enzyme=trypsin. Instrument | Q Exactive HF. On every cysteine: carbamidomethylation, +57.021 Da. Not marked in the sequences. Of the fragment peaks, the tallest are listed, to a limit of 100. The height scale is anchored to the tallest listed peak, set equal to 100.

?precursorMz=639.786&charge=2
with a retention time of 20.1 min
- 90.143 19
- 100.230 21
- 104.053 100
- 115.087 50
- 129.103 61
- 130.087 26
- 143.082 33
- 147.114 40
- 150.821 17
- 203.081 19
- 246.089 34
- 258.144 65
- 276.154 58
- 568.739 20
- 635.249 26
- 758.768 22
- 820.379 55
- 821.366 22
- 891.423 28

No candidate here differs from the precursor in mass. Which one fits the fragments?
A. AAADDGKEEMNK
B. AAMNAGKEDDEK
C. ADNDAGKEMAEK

AAMNAGKEDDEK, choice B. Number of matched b and y ions: 3 for A, 7 for B and 2 for C.

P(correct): 99%
Interpreted peaks:
mz,ion
147.114,y1
276.154,y2
635.249,y5
820.379,y7
891.423,y8
568.739,y10^2
143.082,b2
129.103,y1-H2O
130.087,y1-NH3
258.144,y2-H2O
115.087,a2
246.089,int(MN)
104.053,imm. M